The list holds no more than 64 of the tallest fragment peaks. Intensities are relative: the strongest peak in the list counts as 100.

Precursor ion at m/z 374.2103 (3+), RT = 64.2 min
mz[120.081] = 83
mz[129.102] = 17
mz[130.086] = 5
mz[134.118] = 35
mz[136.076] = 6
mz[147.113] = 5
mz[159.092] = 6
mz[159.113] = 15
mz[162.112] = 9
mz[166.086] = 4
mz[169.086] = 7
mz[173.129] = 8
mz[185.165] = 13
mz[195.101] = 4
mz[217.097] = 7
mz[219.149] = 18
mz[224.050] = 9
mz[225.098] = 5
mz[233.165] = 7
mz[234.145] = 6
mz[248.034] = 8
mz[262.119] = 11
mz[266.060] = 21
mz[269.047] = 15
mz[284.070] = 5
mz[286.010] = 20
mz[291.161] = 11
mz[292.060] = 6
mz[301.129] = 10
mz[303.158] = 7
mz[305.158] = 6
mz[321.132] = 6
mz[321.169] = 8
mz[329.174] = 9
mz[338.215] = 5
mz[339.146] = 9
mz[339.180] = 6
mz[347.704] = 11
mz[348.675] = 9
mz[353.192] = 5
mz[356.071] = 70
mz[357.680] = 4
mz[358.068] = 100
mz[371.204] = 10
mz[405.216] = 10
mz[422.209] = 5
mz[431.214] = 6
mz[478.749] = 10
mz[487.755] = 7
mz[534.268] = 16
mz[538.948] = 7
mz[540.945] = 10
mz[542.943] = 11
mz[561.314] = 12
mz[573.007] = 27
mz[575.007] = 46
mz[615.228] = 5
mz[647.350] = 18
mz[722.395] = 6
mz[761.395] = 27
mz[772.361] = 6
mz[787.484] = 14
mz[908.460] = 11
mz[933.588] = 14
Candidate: IVFNIYHSK (0.99)
Modified residues: none
Intensity explained: 26%
Bond coverage: 7 of 8
Source protein: SEC14-like protein 1 (SEC14L1, Q92503)
Position in protein: 560-568
Species: Homo sapiens
Observed mass: 1119.609 Da
Interpreted peaks: imm(F) at 120.081, y1-H2O+ at 129.102, y1-NH3+ at 130.086, imm(Y) at 136.076, y1+ at 147.113, a2+ at 185.165, y2+ at 234.145, y3-H2O+ at 353.192, y3+ at 371.204, b8-H2O++ at 478.749, b8++ at 487.755, y4+ at 534.268, y5+ at 647.350, y6+ at 761.395, y7+ at 908.460

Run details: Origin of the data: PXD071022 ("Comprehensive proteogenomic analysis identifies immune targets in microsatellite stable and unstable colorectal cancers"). This one is from Homo sapiens. Sample preparation did not include digestion with a protease. Instrument = Orbitrap Ascend.